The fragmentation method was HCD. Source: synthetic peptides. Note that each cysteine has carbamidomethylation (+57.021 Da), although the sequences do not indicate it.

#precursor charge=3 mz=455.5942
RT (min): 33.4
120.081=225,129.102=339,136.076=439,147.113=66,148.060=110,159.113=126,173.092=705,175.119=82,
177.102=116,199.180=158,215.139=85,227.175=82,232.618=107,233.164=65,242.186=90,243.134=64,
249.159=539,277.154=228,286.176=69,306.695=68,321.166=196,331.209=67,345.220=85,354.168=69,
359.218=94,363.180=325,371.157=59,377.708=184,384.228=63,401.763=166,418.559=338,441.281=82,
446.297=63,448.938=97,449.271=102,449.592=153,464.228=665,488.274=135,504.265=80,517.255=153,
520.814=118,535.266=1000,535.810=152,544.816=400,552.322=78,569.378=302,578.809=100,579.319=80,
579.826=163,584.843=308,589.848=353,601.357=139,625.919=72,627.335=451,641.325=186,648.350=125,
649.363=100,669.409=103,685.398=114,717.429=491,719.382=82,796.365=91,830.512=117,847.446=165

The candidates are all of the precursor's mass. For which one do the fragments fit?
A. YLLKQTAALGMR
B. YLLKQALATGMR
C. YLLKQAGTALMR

B

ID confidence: 0.99
Annotation: 175.119 is y1, 363.180 is y3, 464.228 is y4, 232.618 is y4++, 535.266 is y5, 648.350 is y6, 719.382 is y7, 847.446 is y8, 488.274 is y9++, 544.816 is y10++, 601.357 is y11++, 277.154 is b2, 717.429 is b6, 359.218 is b6++, 830.512 is b7, 517.255 is y5-H2O, 535.810 is y10-H2O++, 249.159 is a2, 449.592 is precursor-H2O+++, 173.092 is internal AT, 199.180 is internal LL-CO, 227.175 is internal LL, 242.186 is internal LK, 286.176 is internal LAT, 441.281 is internal LKQA, 136.076 is Imm-Y